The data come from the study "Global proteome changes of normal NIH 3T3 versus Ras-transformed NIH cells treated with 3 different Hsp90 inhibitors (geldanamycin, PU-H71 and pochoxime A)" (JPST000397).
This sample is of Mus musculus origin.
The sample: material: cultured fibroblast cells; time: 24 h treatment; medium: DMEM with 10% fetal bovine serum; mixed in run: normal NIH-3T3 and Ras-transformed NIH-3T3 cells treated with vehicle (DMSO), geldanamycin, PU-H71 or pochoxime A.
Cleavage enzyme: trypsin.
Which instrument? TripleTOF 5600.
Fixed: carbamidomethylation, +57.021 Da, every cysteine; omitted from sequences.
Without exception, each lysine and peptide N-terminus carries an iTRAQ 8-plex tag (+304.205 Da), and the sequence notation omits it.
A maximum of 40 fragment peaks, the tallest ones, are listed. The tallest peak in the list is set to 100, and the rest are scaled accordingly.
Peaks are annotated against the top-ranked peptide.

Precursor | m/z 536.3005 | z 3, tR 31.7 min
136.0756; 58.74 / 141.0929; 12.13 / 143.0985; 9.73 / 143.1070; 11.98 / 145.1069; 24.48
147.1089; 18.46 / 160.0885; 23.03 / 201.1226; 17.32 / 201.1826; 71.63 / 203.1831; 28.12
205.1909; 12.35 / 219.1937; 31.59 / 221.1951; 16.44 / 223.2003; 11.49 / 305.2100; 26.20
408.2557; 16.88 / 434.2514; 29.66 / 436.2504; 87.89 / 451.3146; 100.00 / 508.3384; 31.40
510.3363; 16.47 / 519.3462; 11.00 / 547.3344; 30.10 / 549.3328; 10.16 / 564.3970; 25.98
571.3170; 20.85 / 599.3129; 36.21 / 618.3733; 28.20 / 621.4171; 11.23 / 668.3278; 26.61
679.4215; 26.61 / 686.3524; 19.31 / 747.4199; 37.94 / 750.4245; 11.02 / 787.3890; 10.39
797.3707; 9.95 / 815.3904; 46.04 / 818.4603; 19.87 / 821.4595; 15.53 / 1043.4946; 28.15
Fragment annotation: 451.3146 y(1); 564.3970 y(2); 679.4215 y(3); 436.2504 b(1); 599.3129 b(2); 686.3524 b(3); 815.3904 b(4); 1043.4946 b(6); 668.3278 b(3)-18; 797.3707 b(4)-18; 408.2557 a(1); 571.3170 a(2); 787.3890 a(4); 136.0756 imm. Y; 305.2100 cleaved tag
Call: MYSEIDIK
Posterior probability: 99%
Modified residues: only the fixed ones
Calculated mass: 1605.8898 Da
Cleavages seen: 7 of 7
Order not shown by the fragments: none